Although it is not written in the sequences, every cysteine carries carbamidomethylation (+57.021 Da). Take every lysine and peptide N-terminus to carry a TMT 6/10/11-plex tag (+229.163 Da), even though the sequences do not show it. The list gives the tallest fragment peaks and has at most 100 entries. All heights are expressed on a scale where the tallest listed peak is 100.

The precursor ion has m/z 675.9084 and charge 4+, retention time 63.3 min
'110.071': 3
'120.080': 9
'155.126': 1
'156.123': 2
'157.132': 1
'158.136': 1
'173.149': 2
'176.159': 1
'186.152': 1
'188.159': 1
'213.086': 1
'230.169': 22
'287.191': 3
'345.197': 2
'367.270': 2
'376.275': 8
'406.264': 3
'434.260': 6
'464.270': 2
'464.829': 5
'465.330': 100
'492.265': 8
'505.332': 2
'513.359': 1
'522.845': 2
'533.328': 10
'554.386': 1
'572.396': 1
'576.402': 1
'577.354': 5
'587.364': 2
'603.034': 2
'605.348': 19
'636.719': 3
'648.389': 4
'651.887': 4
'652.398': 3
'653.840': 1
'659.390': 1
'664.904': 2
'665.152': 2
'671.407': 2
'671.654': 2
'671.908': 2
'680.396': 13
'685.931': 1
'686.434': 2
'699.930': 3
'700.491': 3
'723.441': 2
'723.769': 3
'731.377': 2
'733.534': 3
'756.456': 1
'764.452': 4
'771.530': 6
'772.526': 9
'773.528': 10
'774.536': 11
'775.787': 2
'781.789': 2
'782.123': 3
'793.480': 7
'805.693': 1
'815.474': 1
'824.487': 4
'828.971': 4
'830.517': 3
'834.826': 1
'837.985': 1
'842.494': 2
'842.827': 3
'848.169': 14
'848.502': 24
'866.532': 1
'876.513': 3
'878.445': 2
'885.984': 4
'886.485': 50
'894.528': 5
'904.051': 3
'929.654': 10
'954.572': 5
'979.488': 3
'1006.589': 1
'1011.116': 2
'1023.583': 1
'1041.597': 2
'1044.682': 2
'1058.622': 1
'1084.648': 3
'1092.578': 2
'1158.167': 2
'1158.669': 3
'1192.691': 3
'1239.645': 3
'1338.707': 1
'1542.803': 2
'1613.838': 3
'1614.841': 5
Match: GFVFITFKEEDPVKK [99%]
Monoisotopic mass: 2699.6074 Da
Mass error: -1.1 ppm
Share of listed intensity explained: 62%
Bond coverage: 13 of 14
Protein match: Heterogeneous nuclear ribonucleoprotein A/B (Hnrnpab, Q99020)
Position in protein: 201-215
Species: Mus musculus
Neutral mass: 2699.604 Da
Labelled peaks: [(376.28, "y(1)+"), (733.53, "y(2)+"), (367.27, "y(2)++"), (929.65, "y(4)+"), (465.33, "y(4)++"), (1044.68, "y(5)+"), (522.85, "y(5)++"), (587.36, "y(6)++"), (651.89, "y(7)++"), (830.52, "y(8)++"), (904.05, "y(9)++"), (603.03, "y(9)+++"), (954.57, "y(10)++"), (636.72, "y(10)+++"), (1011.12, "y(11)++"), (1084.65, "y(12)++"), (723.44, "y(12)+++"), (756.46, "y(13)+++"), (287.19, "b(1)+"), (434.26, "b(2)+"), (533.33, "b(3)+"), (680.40, "b(4)+"), (793.48, "b(5)+"), (894.53, "b(6)+"), (1041.60, "b(7)+"), (699.93, "b(8)++"), (764.45, "b(9)++"), (828.97, "b(10)++"), (886.49, "b(11)++"), (775.79, "b(14)+++"), (876.51, "b(6)-H2O+"), (1023.58, "b(7)-H2O+"), (406.26, "a(2)+"), (505.33, "a(3)+"), (652.40, "a(4)+"), (866.53, "a(6)+"), (671.41, "prec-H2O++++"), (671.65, "prec-NH3++++"), (213.09, "int(DP)"), (554.39, "int(PVK)"), (731.38, "int(KEED)"), (120.08, "imm F"), (230.17, "whole tag"), (671.91, "prec-NH3++++ M+1"), (723.77, "y(12)+++ M+1")]

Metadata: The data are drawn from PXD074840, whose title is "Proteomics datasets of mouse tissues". This one is from Mus musculus. The sample: strain: C57BL/6N; sex: male and female mixed in TMT set. The digestion used trypsin. Data were collected with HCD fragmentation on Orbitrap Exploris 240.